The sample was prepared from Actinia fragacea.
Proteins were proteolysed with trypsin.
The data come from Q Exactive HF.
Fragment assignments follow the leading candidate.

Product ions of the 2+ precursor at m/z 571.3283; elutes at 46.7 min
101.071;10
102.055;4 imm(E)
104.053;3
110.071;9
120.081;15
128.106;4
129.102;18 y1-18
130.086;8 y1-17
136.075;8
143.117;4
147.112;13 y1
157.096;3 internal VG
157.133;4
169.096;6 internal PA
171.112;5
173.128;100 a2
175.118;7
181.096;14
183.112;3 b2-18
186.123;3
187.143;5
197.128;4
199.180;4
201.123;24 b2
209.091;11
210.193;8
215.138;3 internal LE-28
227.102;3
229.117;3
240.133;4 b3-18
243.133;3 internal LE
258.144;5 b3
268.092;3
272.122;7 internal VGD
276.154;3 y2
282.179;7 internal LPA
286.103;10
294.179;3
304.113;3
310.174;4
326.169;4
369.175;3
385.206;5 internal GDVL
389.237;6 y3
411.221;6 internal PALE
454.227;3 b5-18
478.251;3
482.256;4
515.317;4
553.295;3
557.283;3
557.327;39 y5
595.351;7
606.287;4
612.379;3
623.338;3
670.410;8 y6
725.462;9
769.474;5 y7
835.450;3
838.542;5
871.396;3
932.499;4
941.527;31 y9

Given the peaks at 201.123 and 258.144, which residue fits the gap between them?
Subtraction gives 57.021, which matches the residue mass of glycine (G) (57.021).

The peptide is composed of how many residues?
Peptide length = 11 residues.

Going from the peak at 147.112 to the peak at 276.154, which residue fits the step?
Spacing 129.042 -> glutamate (E), residue mass 129.043.

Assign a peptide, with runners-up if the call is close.
TVGDVLPALEK
Estimated confidence: near certain, 99%
Next best: none